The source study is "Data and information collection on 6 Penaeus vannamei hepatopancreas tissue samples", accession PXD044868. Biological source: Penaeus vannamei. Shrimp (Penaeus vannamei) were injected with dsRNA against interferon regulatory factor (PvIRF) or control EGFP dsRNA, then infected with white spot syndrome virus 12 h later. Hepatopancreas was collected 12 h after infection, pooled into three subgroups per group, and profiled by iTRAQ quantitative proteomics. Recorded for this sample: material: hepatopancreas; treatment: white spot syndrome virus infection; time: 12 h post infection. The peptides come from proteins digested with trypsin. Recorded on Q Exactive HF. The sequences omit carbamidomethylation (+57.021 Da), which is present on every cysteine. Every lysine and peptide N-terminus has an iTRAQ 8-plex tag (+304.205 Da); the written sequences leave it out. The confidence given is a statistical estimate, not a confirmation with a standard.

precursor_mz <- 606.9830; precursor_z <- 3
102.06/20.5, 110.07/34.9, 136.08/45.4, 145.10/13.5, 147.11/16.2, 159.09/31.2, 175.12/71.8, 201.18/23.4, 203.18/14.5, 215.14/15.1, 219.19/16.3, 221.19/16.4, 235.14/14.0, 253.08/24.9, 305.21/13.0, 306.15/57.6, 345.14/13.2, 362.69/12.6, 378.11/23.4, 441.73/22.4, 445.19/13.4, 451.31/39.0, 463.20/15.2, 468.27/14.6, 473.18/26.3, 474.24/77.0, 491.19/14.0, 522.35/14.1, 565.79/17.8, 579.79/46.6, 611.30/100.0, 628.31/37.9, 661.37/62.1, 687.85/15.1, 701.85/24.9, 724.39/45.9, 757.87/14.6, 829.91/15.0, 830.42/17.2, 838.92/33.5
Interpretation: YREEFEPFIER - secure, 99%
Modified residues: only the fixed ones | Formula: C77[13C]7H123N20[15N]O24 | Precursor mass error: +0.9 ppm | Cleavages seen: 6 of 10 | From protein: Exportin-2 (CAS, A0A3R7M401) | Protein positions: 284-294 | Neutral mass: 1817.927 Da | Order not shown by the fragments: R2-E4, F5-E6, I9-E10
Matched peaks:
102.06,imm(E)
136.08,imm(Y)
175.12,y1+
441.73,b4++
468.27,b1+
579.79,b6++
628.31,b7++
661.37,y5+
701.85,b8++